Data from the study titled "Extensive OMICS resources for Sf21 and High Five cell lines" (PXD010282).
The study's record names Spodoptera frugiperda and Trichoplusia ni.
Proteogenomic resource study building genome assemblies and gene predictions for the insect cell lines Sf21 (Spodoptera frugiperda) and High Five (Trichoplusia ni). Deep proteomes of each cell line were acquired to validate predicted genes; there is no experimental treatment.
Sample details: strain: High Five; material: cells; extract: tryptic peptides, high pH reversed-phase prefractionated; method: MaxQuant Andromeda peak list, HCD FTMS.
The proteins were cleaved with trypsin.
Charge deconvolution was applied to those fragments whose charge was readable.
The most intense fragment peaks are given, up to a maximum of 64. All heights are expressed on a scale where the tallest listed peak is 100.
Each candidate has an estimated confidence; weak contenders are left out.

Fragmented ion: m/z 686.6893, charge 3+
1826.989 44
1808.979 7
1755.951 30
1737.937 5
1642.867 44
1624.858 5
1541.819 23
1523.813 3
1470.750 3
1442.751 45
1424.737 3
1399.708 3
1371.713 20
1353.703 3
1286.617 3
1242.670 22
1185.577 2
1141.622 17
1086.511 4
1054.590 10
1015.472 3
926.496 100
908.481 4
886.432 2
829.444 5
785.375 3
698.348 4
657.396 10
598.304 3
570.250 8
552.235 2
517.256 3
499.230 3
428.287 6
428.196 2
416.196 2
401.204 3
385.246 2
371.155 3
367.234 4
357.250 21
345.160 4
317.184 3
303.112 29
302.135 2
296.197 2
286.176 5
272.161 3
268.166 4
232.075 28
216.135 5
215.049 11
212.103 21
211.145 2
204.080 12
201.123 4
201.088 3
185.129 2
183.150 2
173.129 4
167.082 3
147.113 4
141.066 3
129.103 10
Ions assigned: y1 147.113, y3 357.250, y4 428.287, y6 657.396, y8 829.444, y9 926.496, y10 1054.590, y11 1141.622, y12 1242.670, y13 1371.713, y14 1442.751, y15 1541.819, y16 1642.867, y17 1755.951, y18 1826.989, b2 232.075, b3 303.112, b4 416.196, y1-H2O 129.103, y9-H2O 908.481, y13-H2O 1353.703, y14-H2O 1424.737, y15-H2O 1523.813, y16-H2O 1624.858, y17-H2O 1737.937, y18-H2O 1808.979, b5-H2O 499.230, b6-H2O 598.304, a2 204.080, int(TV-CO) 173.129, int(PL-CO) 183.150, int(AL) 185.129, int(AE) 201.088, int(TV) 201.123, int(PL) 211.145, int(SK) 216.135, int(ALT-H2O) 268.166, int(TVA) 272.161, int(ALT) 286.176, int(AET) 302.135, int(TSK) 317.184, int(C(+57.02)AL) 345.160, int(PGDT) 371.155, int(ALTV) 385.246, int(TVAE) 401.204, int(PGDTQA) 570.250
Peptide call: AC(+57.02)ALTVAETSKPGDTQAPLK (confident, 99%)
Modifications: carbamidomethylation on C2; Intensity explained: 88%; Cleavages seen: 15 of 19; Species: Trichoplusia ni; Neutral mass: 2057.046 Da